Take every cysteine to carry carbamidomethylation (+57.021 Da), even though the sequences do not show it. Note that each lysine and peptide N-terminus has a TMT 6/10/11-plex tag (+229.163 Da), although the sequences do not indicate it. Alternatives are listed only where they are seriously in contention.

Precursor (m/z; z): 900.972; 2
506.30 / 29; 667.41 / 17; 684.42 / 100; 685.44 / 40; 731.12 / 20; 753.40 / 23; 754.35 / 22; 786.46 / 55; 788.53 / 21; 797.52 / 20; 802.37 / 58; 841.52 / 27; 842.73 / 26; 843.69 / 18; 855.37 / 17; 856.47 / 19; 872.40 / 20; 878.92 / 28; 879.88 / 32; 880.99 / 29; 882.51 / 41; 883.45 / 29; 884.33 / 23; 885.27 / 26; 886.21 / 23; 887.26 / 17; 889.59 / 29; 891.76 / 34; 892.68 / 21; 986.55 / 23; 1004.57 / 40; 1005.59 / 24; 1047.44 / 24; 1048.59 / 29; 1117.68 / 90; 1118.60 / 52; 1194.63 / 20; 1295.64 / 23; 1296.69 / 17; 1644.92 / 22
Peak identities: 684.42 = y6 | 797.52 = y7 +L | 1194.63 = y10 +FSY | 1295.64 = y11 +T | 506.30 = b2 +FE | 841.52 = b5 +TFS | 1004.57 = b6 +Y | 1117.68 = b7 +L | 667.41 = y6-NH3 | 986.55 = b6-H2O | 891.76 = p-H2O 2+ | 685.44 = y6 iso1 | 1005.59 = b6 iso1 | 1118.60 = b7 iso1 | 1296.69 = y11 iso1
Peptide candidates: {"FETFSYLPPLSDR": 0.99}
Modified residues: only the fixed ones
Molecular formula: C82[13C]4H126N17[15N]O24
Bond coverage: 5 of 12
Organism: Synechococcus elongatus

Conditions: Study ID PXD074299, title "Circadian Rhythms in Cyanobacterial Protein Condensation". Organism of origin: Synechococcus elongatus PCC 7942 = FACHB-805. The sample: strain: PCC 7942; time: dawn; extract: insoluble pellet fraction. Digestion was done with trypsin. Acquisition: CID on Orbitrap Fusion Lumos. Expect fragment mass errors of up to 0.5 m/z.